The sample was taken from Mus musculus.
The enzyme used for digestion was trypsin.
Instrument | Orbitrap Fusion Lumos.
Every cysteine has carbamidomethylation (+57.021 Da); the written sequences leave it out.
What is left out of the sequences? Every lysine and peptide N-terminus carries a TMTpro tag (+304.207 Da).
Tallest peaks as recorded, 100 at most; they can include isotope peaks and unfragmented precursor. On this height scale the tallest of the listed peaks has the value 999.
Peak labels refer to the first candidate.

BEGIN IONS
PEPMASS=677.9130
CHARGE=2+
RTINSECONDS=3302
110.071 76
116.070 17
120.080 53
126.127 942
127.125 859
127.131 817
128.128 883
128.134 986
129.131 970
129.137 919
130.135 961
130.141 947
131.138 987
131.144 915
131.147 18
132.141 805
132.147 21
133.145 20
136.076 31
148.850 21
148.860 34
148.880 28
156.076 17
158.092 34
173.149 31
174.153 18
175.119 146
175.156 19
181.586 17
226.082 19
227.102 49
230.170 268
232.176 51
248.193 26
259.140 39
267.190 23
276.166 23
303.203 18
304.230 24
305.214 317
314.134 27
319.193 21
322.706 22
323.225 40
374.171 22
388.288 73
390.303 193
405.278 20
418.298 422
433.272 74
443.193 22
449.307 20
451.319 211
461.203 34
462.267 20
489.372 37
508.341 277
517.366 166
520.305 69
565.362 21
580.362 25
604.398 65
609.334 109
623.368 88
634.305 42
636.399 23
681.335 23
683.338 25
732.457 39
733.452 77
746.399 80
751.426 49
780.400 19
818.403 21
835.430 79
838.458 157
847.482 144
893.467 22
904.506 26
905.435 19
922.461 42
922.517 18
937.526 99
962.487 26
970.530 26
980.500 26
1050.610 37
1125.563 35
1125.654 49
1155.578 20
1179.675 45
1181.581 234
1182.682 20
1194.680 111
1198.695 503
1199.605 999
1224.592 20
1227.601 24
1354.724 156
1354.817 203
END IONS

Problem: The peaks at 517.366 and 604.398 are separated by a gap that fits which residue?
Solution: The gap comes to 87.032. The residue that fits is serine (S), residue mass 87.032.

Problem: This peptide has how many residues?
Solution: Number of residues: 7.

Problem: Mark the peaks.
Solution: 131.14 is tag reporter, 128.13 is tag reporter, 129.13 is tag reporter, 130.14 is tag reporter, 130.14 is tag reporter, 126.13 is tag reporter, 129.14 is tag reporter, 131.14 is tag reporter, 128.13 is tag reporter, 127.13 is tag reporter, 127.13 is tag reporter, 132.14 is tag reporter, 418.30 is b1, 305.21 is intact tag, 508.34 is y2, 451.32 is y1, 1354.82 is precursor, 390.30 is a1, 517.37 is b2, 838.46 is y5, 847.48 is b5, 937.53 is y6, 623.37 is y3, 604.40 is b3, 751.43 is y4, 732.46 is b4, 489.37 is a2, 904.51 is b6, 132.15 is tag reporter, 133.15 is tag reporter, 131.15 is tag reporter

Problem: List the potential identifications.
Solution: LVSQDGK [0.99]

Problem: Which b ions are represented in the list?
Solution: b1, b2, b3, b4, b5 and b6.

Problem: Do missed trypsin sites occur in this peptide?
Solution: Count: 0.